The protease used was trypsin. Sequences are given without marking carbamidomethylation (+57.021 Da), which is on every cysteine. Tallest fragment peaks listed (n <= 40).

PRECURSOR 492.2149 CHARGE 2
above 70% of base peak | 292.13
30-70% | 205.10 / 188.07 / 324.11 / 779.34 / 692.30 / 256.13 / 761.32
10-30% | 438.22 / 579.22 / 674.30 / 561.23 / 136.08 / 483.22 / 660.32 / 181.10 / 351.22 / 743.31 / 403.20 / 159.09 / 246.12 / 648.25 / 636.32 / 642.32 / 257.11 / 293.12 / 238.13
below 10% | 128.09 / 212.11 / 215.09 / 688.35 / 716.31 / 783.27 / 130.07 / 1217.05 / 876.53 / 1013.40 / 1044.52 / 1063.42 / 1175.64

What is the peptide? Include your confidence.
YCPGTLSW [very strong]

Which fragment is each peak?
{"Y immonium": 136.08, "W immonium": 159.09, "y1": 205.10, "int. PGT": 256.13, "y2": 292.13, "b2": 324.11, "prec-H2O++": 483.22, "b5-H2O": 561.23, "b5": 579.22, "y6-H2O": 642.32, "y6": 660.32, "b6-H2O": 674.30, "b6": 692.30, "b7-H2O": 761.32, "b7": 779.34}

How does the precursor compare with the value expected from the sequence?
Since the calculated m/z is 492.2182, the error works out to -6.7 ppm.

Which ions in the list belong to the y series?
y1, y2 and y6.